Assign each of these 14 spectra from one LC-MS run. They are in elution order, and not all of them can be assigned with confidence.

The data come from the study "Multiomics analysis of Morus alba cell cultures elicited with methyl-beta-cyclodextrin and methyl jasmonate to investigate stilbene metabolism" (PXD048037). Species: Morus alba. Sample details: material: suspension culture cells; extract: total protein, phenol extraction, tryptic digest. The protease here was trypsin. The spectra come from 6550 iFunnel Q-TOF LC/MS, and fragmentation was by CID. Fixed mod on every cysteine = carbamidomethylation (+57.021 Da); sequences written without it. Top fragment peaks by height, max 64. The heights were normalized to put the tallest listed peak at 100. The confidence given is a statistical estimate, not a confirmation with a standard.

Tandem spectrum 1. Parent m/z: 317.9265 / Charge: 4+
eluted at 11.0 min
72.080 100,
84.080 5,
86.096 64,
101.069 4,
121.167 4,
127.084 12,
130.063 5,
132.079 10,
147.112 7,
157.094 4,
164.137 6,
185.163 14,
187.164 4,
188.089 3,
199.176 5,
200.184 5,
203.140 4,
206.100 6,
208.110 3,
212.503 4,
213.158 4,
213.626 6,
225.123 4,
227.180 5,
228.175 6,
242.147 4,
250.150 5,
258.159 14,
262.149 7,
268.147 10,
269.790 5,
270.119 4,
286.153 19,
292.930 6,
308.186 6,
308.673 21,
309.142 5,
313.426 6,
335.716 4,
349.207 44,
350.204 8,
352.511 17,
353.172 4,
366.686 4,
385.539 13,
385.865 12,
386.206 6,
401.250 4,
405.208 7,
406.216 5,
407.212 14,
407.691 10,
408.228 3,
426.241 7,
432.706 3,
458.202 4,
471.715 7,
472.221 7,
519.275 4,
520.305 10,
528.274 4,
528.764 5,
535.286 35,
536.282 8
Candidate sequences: none found

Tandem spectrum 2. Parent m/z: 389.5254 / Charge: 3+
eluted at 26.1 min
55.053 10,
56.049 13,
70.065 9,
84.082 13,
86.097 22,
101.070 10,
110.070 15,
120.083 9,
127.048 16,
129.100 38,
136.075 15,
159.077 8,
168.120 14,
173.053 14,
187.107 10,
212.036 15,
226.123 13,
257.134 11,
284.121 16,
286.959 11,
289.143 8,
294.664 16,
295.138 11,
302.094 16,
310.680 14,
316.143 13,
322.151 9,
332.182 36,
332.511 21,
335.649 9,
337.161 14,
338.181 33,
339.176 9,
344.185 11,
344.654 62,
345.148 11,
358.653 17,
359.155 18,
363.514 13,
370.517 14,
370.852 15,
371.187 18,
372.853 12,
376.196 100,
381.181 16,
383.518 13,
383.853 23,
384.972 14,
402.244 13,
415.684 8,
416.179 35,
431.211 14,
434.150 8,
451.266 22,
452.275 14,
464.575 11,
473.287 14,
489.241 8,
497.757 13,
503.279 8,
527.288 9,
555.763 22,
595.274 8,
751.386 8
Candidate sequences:
#1 GDKDYHLYR (good, 95%)
Formula: C52H75N15O16
Explained intensity: 40%
Identified fragments:
55.053 10 "?",
56.049 13 "?",
70.065 9 "?",
84.082 13 "imm(K-NH3)",
86.097 22 "imm(L/I)",
101.070 10 "?",
110.070 15 "imm(H)",
120.083 9 "?",
127.048 16 "?",
129.100 38 "?",
136.075 15 "imm(Y)",
159.077 8 "?",
168.120 14 "?",
173.053 14 "b2",
187.107 10 "?",
212.036 15 "?",
226.123 13 "?",
257.134 11 "?",
284.121 16 "b3-NH3",
286.959 11 "?",
289.143 8 "?",
294.664 16 "y4++",
295.138 11 "?",
302.094 16 "?",
310.680 14 "?",
316.143 13 "?",
322.151 9 "?",
332.182 36 "?",
332.511 21 "?",
335.649 9 "?",
337.161 14 "?",
338.181 33 "y2",
339.176 9 "?",
344.185 11 "?",
344.654 62 "?",
345.148 11 "?",
358.653 17 "b6++",
359.155 18 "int(DKD)",
363.514 13 "?",
370.517 14 "y8+++",
370.852 15 "y8+++ isotope",
371.187 18 "y8+++ 2nd isotope",
372.853 12 "?",
376.196 100 "y5++",
381.181 16 "?",
383.518 13 "precursor-H2O+++",
383.853 23 "?",
384.972 14 "?",
402.244 13 "?",
415.684 8 "?",
416.179 35 "b4",
431.211 14 "?",
434.150 8 "?",
451.266 22 "y3",
452.275 14 "?",
464.575 11 "?",
473.287 14 "?",
489.241 8 "y7-NH3++",
497.757 13 "y7++",
503.279 8 "?",
527.288 9 "?",
555.763 22 "?",
595.274 8 "?",
751.386 8 "y5"

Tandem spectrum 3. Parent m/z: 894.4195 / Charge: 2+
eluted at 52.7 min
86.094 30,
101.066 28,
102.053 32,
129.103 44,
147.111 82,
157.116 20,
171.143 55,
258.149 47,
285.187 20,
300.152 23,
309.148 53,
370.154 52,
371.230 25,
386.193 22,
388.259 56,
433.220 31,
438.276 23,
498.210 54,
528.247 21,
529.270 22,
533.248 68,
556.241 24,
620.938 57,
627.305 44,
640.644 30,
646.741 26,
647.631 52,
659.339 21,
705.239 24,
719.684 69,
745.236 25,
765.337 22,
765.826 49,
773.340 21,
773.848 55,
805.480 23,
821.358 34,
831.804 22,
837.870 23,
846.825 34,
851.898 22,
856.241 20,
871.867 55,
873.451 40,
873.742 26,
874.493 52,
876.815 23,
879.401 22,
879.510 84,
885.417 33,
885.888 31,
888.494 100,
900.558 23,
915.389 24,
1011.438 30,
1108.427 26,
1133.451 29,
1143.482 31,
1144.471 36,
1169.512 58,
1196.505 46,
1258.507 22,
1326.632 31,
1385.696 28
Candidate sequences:
#1 LEGVESYDIDIEQQK with a sodium ion in place of a proton (+21.982 Da) (unlocalised) (speculative, 35%)
Identified fragments:
86.094 30 "imm(L/I)",
101.066 28 "?",
102.053 32 "imm(E)",
129.103 44 "?",
147.111 82 "y1",
157.116 20 "?",
171.143 55 "?",
258.149 47 "?",
285.187 20 "?",
300.152 23 "b3",
309.148 53 "?",
370.154 52 "?",
371.230 25 "?",
386.193 22 "?",
388.259 56 "?",
433.220 31 "?",
438.276 23 "?",
498.210 54 "?",
528.247 21 "?",
529.270 22 "?",
533.248 68 "?",
556.241 24 "?",
620.938 57 "?",
627.305 44 "?",
640.644 30 "?",
646.741 26 "?",
647.631 52 "?",
659.339 21 "?",
705.239 24 "?",
719.684 69 "?",
745.236 25 "?",
765.337 22 "?",
765.826 49 "?",
773.340 21 "y13++",
773.848 55 "?",
805.480 23 "?",
821.358 34 "?",
831.804 22 "?",
837.870 23 "y14++",
846.825 34 "?",
851.898 22 "?",
856.241 20 "?",
871.867 55 "?",
873.451 40 "y7",
873.742 26 "?",
874.493 52 "?",
876.815 23 "?",
879.401 22 "?",
879.510 84 "?",
885.417 33 "?",
885.888 31 "precursor-NH3++",
888.494 100 "?",
900.558 23 "?",
915.389 24 "?",
1011.438 30 "?",
1108.427 26 "?",
1133.451 29 "?",
1143.482 31 "b10",
1144.471 36 "?",
1169.512 58 "?",
1196.505 46 "?",
1258.507 22 "?",
1326.632 31 "?",
1385.696 28 "?"

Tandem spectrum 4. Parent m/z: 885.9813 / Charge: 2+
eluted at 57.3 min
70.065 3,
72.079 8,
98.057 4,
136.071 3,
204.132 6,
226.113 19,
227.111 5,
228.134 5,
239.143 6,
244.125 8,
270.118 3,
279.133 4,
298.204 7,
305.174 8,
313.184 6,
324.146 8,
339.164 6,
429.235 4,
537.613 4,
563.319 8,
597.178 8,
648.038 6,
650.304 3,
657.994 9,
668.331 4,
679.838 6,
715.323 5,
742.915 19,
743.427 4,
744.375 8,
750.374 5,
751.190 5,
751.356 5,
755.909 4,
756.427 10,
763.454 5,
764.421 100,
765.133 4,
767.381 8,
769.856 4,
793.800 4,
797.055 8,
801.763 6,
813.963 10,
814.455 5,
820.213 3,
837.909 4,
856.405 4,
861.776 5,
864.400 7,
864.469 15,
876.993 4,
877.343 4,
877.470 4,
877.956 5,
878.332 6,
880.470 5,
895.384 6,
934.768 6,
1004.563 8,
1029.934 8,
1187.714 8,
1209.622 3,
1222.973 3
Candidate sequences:
#1 GSVPPETVLQTVSK[Carbamyl]TGK (speculative, 35%)
Identified fragments:
70.065 3 "imm(P)",
72.079 8 "imm(V)",
98.057 4 "?",
136.071 3 "?",
204.132 6 "y2",
226.113 19 "b3-H2O",
227.111 5 "?",
228.134 5 "?",
239.143 6 "?",
244.125 8 "b3",
270.118 3 "?",
279.133 4 "?",
298.204 7 "?",
305.174 8 "y3",
313.184 6 "?",
324.146 8 "?",
339.164 6 "?",
429.235 4 "?",
537.613 4 "?",
563.319 8 "y5",
597.178 8 "?",
648.038 6 "?",
650.304 3 "b7-H2O",
657.994 9 "?",
668.331 4 "b7",
679.838 6 "?",
715.323 5 "?",
742.915 19 "?",
743.427 4 "?",
744.375 8 "?",
750.374 5 "?",
751.190 5 "?",
751.356 5 "?",
755.909 4 "y14-NH3++",
756.427 10 "?",
763.454 5 "?",
764.421 100 "y14++",
765.133 4 "?",
767.381 8 "b8",
769.856 4 "?",
793.800 4 "?",
797.055 8 "?",
801.763 6 "?",
813.963 10 "y15++",
814.455 5 "?",
820.213 3 "?",
837.909 4 "?",
856.405 4 "?",
861.776 5 "?",
864.400 7 "?",
864.469 15 "?",
876.993 4 "precursor-H2O++",
877.343 4 "?",
877.470 4 "precursor-NH3++",
877.956 5 "?",
878.332 6 "?",
880.470 5 "b9",
895.384 6 "?",
934.768 6 "?",
1004.563 8 "y9",
1029.934 8 "?",
1187.714 8 "?",
1209.622 3 "?",
1222.973 3 "?"

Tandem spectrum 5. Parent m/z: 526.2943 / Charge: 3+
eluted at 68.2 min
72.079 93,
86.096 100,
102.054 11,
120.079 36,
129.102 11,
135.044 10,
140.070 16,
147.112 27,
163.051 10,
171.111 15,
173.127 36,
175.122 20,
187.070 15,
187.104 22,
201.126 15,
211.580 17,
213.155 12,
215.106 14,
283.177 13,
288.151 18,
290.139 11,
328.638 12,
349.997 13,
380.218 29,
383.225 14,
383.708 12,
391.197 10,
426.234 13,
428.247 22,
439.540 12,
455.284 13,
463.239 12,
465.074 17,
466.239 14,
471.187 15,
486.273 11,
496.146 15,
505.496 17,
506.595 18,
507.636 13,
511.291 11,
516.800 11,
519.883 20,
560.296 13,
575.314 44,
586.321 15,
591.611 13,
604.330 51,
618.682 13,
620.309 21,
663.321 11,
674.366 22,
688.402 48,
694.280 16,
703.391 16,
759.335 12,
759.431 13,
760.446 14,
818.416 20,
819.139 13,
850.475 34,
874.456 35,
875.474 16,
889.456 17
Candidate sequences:
#1 KGELFLADVS[Formyl]TQLK (fair, 65%)
#2 KGELFLADVST[Formyl]QLK (speculative, 20%)
The site of the modification is ambiguous.
Identified fragments (first sequence):
72.079 93 "imm(V)",
86.096 100 "imm(L/I)",
102.054 11 "imm(E)",
120.079 36 "imm(F)",
129.102 11 "y1-H2O",
135.044 10 "?",
140.070 16 "?",
147.112 27 "y1",
163.051 10 "?",
171.111 15 "?",
173.127 36 "?",
175.122 20 "?",
187.070 15 "int(GE)",
187.104 22 "?",
201.126 15 "?",
211.580 17 "?",
213.155 12 "?",
215.106 14 "?",
283.177 13 "?",
288.151 18 "?",
290.139 11 "?",
328.638 12 "?",
349.997 13 "?",
380.218 29 "b7++",
383.225 14 "?",
383.708 12 "?",
391.197 10 "?",
426.234 13 "?",
428.247 22 "b4",
439.540 12 "?",
455.284 13 "?",
463.239 12 "?",
465.074 17 "?",
466.239 14 "?",
471.187 15 "?",
486.273 11 "?",
496.146 15 "?",
505.496 17 "?",
506.595 18 "?",
507.636 13 "?",
511.291 11 "?",
516.800 11 "?",
519.883 20 "?",
560.296 13 "?",
575.314 44 "b5",
586.321 15 "y5-H2O",
591.611 13 "?",
604.330 51 "y5",
618.682 13 "?",
620.309 21 "?",
663.321 11 "?",
674.366 22 "?",
688.402 48 "b6",
694.280 16 "?",
703.391 16 "y6",
759.335 12 "?",
759.431 13 "b7",
760.446 14 "?",
818.416 20 "y7",
819.139 13 "?",
850.475 34 "?",
874.456 35 "b8",
875.474 16 "?",
889.456 17 "y8"

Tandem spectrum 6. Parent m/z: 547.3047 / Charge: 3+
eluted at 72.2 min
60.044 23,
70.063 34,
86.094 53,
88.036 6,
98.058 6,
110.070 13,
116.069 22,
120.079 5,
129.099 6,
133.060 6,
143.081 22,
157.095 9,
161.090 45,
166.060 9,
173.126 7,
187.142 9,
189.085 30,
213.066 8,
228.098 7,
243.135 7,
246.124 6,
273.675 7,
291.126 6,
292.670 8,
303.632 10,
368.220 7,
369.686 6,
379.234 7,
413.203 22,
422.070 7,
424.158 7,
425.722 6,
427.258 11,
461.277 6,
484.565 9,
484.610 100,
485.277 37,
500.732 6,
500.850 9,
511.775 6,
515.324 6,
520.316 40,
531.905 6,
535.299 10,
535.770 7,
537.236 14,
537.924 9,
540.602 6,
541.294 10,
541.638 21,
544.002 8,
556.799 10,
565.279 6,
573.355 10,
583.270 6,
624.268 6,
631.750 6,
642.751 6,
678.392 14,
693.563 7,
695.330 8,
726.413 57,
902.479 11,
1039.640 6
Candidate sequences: unknown

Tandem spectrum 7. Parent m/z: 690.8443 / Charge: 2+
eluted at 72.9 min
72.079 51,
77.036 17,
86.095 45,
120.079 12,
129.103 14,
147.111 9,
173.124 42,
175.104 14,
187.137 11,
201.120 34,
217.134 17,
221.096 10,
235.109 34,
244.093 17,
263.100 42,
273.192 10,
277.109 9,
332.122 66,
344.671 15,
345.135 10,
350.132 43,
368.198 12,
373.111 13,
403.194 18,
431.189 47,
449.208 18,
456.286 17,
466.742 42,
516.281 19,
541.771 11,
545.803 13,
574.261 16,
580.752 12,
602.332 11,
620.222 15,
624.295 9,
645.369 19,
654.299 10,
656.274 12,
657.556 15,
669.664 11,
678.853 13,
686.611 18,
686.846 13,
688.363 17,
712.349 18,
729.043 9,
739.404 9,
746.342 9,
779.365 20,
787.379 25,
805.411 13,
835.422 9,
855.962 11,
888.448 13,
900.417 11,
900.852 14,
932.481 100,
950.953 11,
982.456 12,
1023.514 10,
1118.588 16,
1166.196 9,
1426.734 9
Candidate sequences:
#1 DFSVPFPSELSR (tentative, 40%)
Identified fragments:
72.079 51 "imm(V)",
77.036 17 "?",
86.095 45 "imm(L/I)",
120.079 12 "imm(F)",
129.103 14 "?",
147.111 9 "?",
173.124 42 "?",
175.104 14 "?",
187.137 11 "?",
201.120 34 "?",
217.134 17 "?",
221.096 10 "?",
235.109 34 "a2",
244.093 17 "?",
263.100 42 "b2",
273.192 10 "?",
277.109 9 "?",
332.122 66 "b3-H2O",
344.671 15 "?",
345.135 10 "?",
350.132 43 "b3",
368.198 12 "?",
373.111 13 "?",
403.194 18 "?",
431.189 47 "b4-H2O",
449.208 18 "b4",
456.286 17 "?",
466.742 42 "y8++",
516.281 19 "y9++",
541.771 11 "?",
545.803 13 "?",
574.261 16 "?",
580.752 12 "?",
602.332 11 "?",
620.222 15 "?",
624.295 9 "?",
645.369 19 "?",
654.299 10 "?",
656.274 12 "?",
657.556 15 "?",
669.664 11 "?",
678.853 13 "?",
686.611 18 "?",
686.846 13 "?",
688.363 17 "y6",
712.349 18 "?",
729.043 9 "?",
739.404 9 "?",
746.342 9 "?",
779.365 20 "?",
787.379 25 "?",
805.411 13 "?",
835.422 9 "y7",
855.962 11 "?",
888.448 13 "?",
900.417 11 "?",
900.852 14 "?",
932.481 100 "y8",
950.953 11 "?",
982.456 12 "?",
1023.514 10 "?",
1118.588 16 "y10",
1166.196 9 "?",
1426.734 9 "?"

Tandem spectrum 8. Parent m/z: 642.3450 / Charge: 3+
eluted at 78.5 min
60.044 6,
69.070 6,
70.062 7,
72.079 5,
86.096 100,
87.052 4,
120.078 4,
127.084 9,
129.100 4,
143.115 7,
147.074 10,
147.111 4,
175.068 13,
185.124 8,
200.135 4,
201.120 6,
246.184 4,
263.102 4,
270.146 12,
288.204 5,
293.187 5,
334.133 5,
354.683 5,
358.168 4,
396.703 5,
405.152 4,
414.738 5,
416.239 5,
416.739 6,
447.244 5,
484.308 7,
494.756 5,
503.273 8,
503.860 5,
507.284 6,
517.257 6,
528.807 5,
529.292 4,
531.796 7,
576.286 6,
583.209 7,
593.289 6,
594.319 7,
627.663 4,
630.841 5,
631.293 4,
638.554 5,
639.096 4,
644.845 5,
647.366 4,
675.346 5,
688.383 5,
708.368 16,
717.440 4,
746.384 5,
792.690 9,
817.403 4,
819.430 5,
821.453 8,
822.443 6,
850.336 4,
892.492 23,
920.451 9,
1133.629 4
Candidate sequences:
#1 SSIFDAK[Carbamyl]AGIALNSNFVK (fair, 70%)
Identified fragments:
60.044 6 "a1",
69.070 6 "?",
70.062 7 "?",
72.079 5 "imm(V)",
86.096 100 "imm(L/I)",
87.052 4 "?",
120.078 4 "?",
127.084 9 "?",
129.100 4 "y1-H2O",
143.115 7 "?",
147.074 10 "a2",
147.111 4 "y1",
175.068 13 "?",
185.124 8 "?",
200.135 4 "?",
201.120 6 "?",
246.184 4 "y2",
263.102 4 "int(FD)",
270.146 12 "b3-H2O",
288.204 5 "?",
293.187 5 "?",
334.133 5 "?",
354.683 5 "y6++",
358.168 4 "int(DAK[Carbamyl])",
396.703 5 "b7++",
405.152 4 "?",
414.738 5 "?",
416.239 5 "?",
416.739 6 "?",
447.244 5 "?",
484.308 7 "?",
494.756 5 "?",
503.273 8 "?",
503.860 5 "?",
507.284 6 "y4",
517.257 6 "?",
528.807 5 "?",
529.292 4 "?",
531.796 7 "y10++",
576.286 6 "?",
583.209 7 "?",
593.289 6 "?",
594.319 7 "y5",
627.663 4 "?",
630.841 5 "?",
631.293 4 "?",
638.554 5 "?",
639.096 4 "?",
644.845 5 "?",
647.366 4 "?",
675.346 5 "?",
688.383 5 "y13++",
708.368 16 "y6",
717.440 4 "?",
746.384 5 "?",
792.690 9 "?",
817.403 4 "?",
819.430 5 "y15++",
821.453 8 "y7",
822.443 6 "?",
850.336 4 "?",
892.492 23 "y8",
920.451 9 "b9",
1133.629 4 "y11"

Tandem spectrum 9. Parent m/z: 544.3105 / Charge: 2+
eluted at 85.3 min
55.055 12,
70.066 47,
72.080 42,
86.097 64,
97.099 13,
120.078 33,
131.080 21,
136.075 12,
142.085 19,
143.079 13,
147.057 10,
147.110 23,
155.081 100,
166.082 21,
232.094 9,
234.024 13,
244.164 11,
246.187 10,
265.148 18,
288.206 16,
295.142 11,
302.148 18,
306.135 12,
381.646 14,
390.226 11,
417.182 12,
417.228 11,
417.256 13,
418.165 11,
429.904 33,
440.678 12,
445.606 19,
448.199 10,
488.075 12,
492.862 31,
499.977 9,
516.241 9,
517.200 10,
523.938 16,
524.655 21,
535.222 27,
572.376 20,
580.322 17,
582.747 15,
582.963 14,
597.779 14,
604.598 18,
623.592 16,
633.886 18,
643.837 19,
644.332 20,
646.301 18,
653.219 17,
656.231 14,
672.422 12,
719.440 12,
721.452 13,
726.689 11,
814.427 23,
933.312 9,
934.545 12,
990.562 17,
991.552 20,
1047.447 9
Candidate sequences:
#1 PGFDVAGVVVK (firm, 98%)
Formula: C51H82N12O14
Explained intensity: 27%
Identified fragments:
55.055 12 "?",
70.066 47 "imm(P)",
72.080 42 "imm(V)",
86.097 64 "?",
97.099 13 "?",
120.078 33 "imm(F)",
131.080 21 "?",
136.075 12 "?",
142.085 19 "?",
143.079 13 "?",
147.057 10 "?",
147.110 23 "y1",
155.081 100 "b2",
166.082 21 "?",
232.094 9 "?",
234.024 13 "?",
244.164 11 "?",
246.187 10 "?",
265.148 18 "?",
288.206 16 "?",
295.142 11 "?",
302.148 18 "b3",
306.135 12 "?",
381.646 14 "?",
390.226 11 "?",
417.182 12 "b4",
417.228 11 "?",
417.256 13 "?",
418.165 11 "?",
429.904 33 "?",
440.678 12 "?",
445.606 19 "?",
448.199 10 "?",
488.075 12 "?",
492.862 31 "?",
499.977 9 "?",
516.241 9 "b5",
517.200 10 "?",
523.938 16 "?",
524.655 21 "?",
535.222 27 "?",
572.376 20 "y6",
580.322 17 "?",
582.747 15 "?",
582.963 14 "?",
597.779 14 "?",
604.598 18 "?",
623.592 16 "?",
633.886 18 "?",
643.837 19 "?",
644.332 20 "?",
646.301 18 "?",
653.219 17 "?",
656.231 14 "?",
672.422 12 "?",
719.440 12 "?",
721.452 13 "?",
726.689 11 "?",
814.427 23 "?",
933.312 9 "?",
934.545 12 "?",
990.562 17 "y10",
991.552 20 "?",
1047.447 9 "?"

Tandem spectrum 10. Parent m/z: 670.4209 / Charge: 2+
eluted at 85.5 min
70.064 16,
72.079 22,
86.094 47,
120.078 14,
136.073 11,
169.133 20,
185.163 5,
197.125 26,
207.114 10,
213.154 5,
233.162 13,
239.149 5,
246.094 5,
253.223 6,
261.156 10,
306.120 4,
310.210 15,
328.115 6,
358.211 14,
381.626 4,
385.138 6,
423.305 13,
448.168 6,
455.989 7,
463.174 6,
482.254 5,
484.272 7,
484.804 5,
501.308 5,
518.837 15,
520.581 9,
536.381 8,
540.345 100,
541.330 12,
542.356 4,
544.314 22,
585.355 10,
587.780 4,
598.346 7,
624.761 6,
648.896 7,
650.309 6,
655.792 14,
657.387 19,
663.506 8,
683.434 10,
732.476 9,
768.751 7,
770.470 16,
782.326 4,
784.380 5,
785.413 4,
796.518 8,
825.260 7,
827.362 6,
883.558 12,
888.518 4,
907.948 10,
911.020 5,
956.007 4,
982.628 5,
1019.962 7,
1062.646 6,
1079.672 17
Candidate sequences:
#1 LFPVILLPK[Carbamyl]EK (tentative, 55%)
#2 LFPVILLPKEK[Carbamyl] (speculative, 35%)
The site of the modification is ambiguous.
Identified fragments (first sequence):
70.064 16 "imm(P)",
72.079 22 "imm(V)",
86.094 47 "imm(L/I)",
120.078 14 "imm(F)",
136.073 11 "?",
169.133 20 "?",
185.163 5 "?",
197.125 26 "?",
207.114 10 "?",
213.154 5 "?",
233.162 13 "a2",
239.149 5 "?",
246.094 5 "?",
253.223 6 "?",
261.156 10 "b2",
306.120 4 "?",
310.210 15 "int(PVI)",
328.115 6 "?",
358.211 14 "b3",
381.626 4 "?",
385.138 6 "?",
423.305 13 "?",
448.168 6 "?",
455.989 7 "?",
463.174 6 "?",
482.254 5 "?",
484.272 7 "?",
484.804 5 "?",
501.308 5 "?",
518.837 15 "?",
520.581 9 "?",
536.381 8 "int(PVILL)",
540.345 100 "y9++",
541.330 12 "?",
542.356 4 "?",
544.314 22 "y4",
585.355 10 "?",
587.780 4 "?",
598.346 7 "?",
624.761 6 "?",
648.896 7 "?",
650.309 6 "?",
655.792 14 "?",
657.387 19 "y5",
663.506 8 "?",
683.434 10 "b6",
732.476 9 "?",
768.751 7 "?",
770.470 16 "y6",
782.326 4 "?",
784.380 5 "?",
785.413 4 "?",
796.518 8 "b7",
825.260 7 "?",
827.362 6 "?",
883.558 12 "y7",
888.518 4 "?",
907.948 10 "?",
911.020 5 "?",
956.007 4 "?",
982.628 5 "y8",
1019.962 7 "?",
1062.646 6 "y9-NH3",
1079.672 17 "y9"

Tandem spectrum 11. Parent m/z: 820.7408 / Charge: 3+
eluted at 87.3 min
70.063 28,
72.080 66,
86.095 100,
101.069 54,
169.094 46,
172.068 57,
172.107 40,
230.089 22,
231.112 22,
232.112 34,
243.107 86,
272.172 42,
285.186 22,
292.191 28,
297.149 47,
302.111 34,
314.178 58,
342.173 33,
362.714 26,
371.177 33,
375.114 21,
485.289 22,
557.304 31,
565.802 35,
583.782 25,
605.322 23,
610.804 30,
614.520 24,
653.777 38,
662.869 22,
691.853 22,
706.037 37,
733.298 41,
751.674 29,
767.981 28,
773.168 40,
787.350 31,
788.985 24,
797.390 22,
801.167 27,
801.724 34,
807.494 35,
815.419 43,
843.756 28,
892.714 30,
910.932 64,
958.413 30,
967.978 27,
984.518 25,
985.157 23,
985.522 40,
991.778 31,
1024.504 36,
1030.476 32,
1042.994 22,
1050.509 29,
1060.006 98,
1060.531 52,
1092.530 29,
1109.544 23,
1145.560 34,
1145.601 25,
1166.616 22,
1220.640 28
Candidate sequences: not identified

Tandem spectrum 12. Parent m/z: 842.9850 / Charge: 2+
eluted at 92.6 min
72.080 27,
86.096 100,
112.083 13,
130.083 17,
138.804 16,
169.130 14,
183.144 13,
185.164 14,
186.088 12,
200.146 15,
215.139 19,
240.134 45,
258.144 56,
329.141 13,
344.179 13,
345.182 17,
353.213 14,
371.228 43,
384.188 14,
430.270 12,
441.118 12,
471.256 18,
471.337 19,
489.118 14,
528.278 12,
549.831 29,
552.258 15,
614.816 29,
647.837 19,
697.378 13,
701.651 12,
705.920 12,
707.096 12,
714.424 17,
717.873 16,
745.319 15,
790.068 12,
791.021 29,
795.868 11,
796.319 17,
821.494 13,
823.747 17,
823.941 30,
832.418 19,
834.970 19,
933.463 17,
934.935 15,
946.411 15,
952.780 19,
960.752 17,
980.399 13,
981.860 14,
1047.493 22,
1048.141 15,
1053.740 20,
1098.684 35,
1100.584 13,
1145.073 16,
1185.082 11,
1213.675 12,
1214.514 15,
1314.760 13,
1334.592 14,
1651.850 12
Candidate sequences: no confident match

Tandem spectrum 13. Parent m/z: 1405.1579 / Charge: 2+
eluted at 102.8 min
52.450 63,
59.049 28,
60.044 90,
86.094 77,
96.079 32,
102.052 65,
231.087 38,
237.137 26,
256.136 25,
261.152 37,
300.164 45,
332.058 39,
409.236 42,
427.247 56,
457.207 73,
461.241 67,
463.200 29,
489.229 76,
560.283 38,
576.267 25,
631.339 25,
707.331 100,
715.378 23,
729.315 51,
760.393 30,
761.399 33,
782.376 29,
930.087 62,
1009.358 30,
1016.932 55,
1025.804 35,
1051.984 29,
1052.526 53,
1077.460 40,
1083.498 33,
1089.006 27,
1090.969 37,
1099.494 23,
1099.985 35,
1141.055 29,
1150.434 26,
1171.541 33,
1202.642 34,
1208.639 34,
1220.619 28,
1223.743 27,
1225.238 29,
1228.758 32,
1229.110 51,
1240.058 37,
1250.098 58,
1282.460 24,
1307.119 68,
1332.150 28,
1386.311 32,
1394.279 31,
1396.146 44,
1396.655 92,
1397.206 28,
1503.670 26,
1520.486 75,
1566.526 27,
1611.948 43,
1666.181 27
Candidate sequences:
#1 EIALWFPEGTVNWQSNAHPWIYE and a sodium ion in place of a proton (+21.982 Da), position not fixed by the fragments (speculative, 25%)
Identified fragments:
52.450 63 "?",
59.049 28 "?",
60.044 90 "imm(S)",
86.094 77 "imm(L/I)",
96.079 32 "?",
102.052 65 "a1",
231.087 38 "?",
237.137 26 "?",
256.136 25 "?",
261.152 37 "?",
300.164 45 "?",
332.058 39 "?",
409.236 42 "b4-H2O",
427.247 56 "b4",
457.207 73 "?",
461.241 67 "?",
463.200 29 "?",
489.229 76 "?",
560.283 38 "int(PWIY)",
576.267 25 "?",
631.339 25 "?",
707.331 100 "y5",
715.378 23 "?",
729.315 51 "?",
760.393 30 "b6",
761.399 33 "?",
782.376 29 "?",
930.087 62 "?",
1009.358 30 "?",
1016.932 55 "y17-NH3++",
1025.804 35 "?",
1051.984 29 "b18++",
1052.526 53 "?",
1077.460 40 "?",
1083.498 33 "?",
1089.006 27 "?",
1090.969 37 "?",
1099.494 23 "y9-NH3",
1099.985 35 "?",
1141.055 29 "?",
1150.434 26 "?",
1171.541 33 "?",
1202.642 34 "?",
1208.639 34 "?",
1220.619 28 "?",
1223.743 27 "?",
1225.238 29 "?",
1228.758 32 "?",
1229.110 51 "?",
1240.058 37 "y20-NH3++",
1250.098 58 "b21++",
1282.460 24 "?",
1307.119 68 "?",
1332.150 28 "?",
1386.311 32 "?",
1394.279 31 "?",
1396.146 44 "precursor-H2O++",
1396.655 92 "precursor-NH3++",
1397.206 28 "?",
1503.670 26 "?",
1520.486 75 "?",
1566.526 27 "?",
1611.948 43 "?",
1666.181 27 "?"

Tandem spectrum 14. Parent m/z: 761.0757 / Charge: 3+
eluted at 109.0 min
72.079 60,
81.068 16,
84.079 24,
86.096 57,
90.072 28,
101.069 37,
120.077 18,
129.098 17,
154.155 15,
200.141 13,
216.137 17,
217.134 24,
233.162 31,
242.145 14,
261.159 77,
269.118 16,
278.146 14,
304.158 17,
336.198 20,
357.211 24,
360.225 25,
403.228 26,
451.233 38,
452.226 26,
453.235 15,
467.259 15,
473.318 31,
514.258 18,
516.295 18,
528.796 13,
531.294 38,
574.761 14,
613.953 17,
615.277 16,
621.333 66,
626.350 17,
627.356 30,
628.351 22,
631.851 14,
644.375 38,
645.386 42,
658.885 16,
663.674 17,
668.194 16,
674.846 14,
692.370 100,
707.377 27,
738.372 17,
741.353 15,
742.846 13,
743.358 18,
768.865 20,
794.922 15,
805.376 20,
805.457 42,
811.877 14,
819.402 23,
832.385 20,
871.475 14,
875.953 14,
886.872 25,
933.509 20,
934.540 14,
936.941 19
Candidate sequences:
#1 LFVGNLPFSVDSAQLAGLFER with an M+1 precursor (firm, 99%)
Formula: C106H162N26O30
Explained intensity: 47%
Identified fragments:
72.079 60 "imm(V)",
81.068 16 "?",
84.079 24 "?",
86.096 57 "imm(L/I)",
90.072 28 "?",
101.069 37 "imm(Q)",
120.077 18 "?",
129.098 17 "?",
154.155 15 "?",
200.141 13 "?",
216.137 17 "?",
217.134 24 "?",
233.162 31 "a2",
242.145 14 "?",
261.159 77 "b2",
269.118 16 "?",
278.146 14 "?",
304.158 17 "y2",
336.198 20 "?",
357.211 24 "?",
360.225 25 "b3",
403.228 26 "y7++",
451.233 38 "y3",
452.226 26 "?",
453.235 15 "?",
467.259 15 "y8++",
473.318 31 "?",
514.258 18 "b5-NH3",
516.295 18 "?",
528.796 13 "?",
531.294 38 "b5",
574.761 14 "?",
613.953 17 "?",
615.277 16 "?",
621.333 66 "y5",
626.350 17 "?",
627.356 30 "b6-NH3",
628.351 22 "?",
631.851 14 "?",
644.375 38 "b6",
645.386 42 "?",
658.885 16 "?",
663.674 17 "?",
668.194 16 "?",
674.846 14 "?",
692.370 100 "y6",
707.377 27 "?",
738.372 17 "?",
741.353 15 "?",
742.846 13 "?",
743.358 18 "?",
768.865 20 "?",
794.922 15 "?",
805.376 20 "?",
805.457 42 "y7",
811.877 14 "?",
819.402 23 "?",
832.385 20 "?",
871.475 14 "b8-NH3",
875.953 14 "?",
886.872 25 "?",
933.509 20 "y8",
934.540 14 "?",
936.941 19 "?"